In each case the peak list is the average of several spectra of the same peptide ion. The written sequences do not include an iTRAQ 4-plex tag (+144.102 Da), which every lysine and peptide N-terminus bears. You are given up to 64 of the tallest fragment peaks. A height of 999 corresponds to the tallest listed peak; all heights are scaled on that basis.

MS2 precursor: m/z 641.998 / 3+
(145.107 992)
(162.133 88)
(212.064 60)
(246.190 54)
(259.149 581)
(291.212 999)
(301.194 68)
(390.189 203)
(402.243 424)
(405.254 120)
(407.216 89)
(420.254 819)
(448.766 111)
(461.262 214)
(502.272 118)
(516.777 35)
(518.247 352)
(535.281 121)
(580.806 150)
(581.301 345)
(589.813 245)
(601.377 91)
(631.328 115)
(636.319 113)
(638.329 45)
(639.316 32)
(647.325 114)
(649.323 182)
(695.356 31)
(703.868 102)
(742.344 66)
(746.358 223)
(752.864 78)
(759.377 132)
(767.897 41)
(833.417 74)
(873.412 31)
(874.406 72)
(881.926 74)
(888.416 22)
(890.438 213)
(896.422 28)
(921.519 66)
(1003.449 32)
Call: NMQLDQEKNDEK (prob. 99%)
Calculated mass: 1922.9733 Da; Intensity explained: 86%; Residues whose order the peaks leave open: none
Annotated peaks: whole tag (145.107), b1+ (259.149), y1+ (291.212), b2+ (390.189), y2-H2O+ (402.243), y2+ (420.254), y5++ (461.262), KND internal (502.272), y6-H2O++ (516.777), b3+ (518.247), y3+ (535.281), y7-H2O++ (580.806), y7-NH3++ (581.301), y7++ (589.813), b4+ (631.328), precursor-NH3+++ (636.319), b8++ (638.329), y8++ (647.325), y4+ (649.323), b9++ (695.356), y9++ (703.868), b5+ (746.358), b10++ (752.864), y10-NH3++ (759.377), y10++ (767.897), y11++ (833.417), b6+ (874.406), y5+ (921.519), b7+ (1003.449)

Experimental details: Sample organism: Plasmodium falciparum. Fragmentation method: HCD.